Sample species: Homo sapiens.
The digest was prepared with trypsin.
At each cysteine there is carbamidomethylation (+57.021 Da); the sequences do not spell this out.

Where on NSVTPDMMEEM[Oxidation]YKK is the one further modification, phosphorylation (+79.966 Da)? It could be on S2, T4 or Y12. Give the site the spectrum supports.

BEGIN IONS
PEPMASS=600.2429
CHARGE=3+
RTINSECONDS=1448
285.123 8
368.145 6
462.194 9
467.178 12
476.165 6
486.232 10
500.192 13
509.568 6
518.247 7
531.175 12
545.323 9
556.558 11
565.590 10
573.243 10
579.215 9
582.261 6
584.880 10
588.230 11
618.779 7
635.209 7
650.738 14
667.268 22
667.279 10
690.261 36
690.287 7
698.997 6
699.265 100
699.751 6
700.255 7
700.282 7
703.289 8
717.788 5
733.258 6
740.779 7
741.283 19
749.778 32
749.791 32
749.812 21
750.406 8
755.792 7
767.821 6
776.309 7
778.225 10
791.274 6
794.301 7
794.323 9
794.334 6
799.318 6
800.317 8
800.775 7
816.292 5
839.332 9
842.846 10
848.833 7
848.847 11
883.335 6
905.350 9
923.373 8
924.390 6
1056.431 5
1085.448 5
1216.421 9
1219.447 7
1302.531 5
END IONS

There is a fit between y6^2+ at 462.194, y9^2+ at 650.738 and y10^2+ at 699.265 and Y12, and none between y6^2+ at 462.194, y9^2+ at 650.738 and y10^2+ at 699.265 and T4. The evidence from y9^2+ at 650.738, y10^2+ at 699.265 and y11^2+ at 749.791 fits Y12 and not S2. Result: site Y12, NSVTPDMMEEM[Oxidation]Y[Phospho]KK.

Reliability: near certain, 99%
Fragment assignments:
518.247: y3
794.323: y5
923.373: y6
462.194: y6^2+
650.738: y9^2+
699.265: y10^2+
749.791: y11^2+
799.318: y12^2+
842.846: y13^2+
776.309: y5-H2O
905.350: y6-H2O
667.268: y10-CH4SO^2+
690.261: y10-H2O^2+
740.779: y11-H2O^2+
741.283: y11-NH3^2+
733.258: int. PDMMEE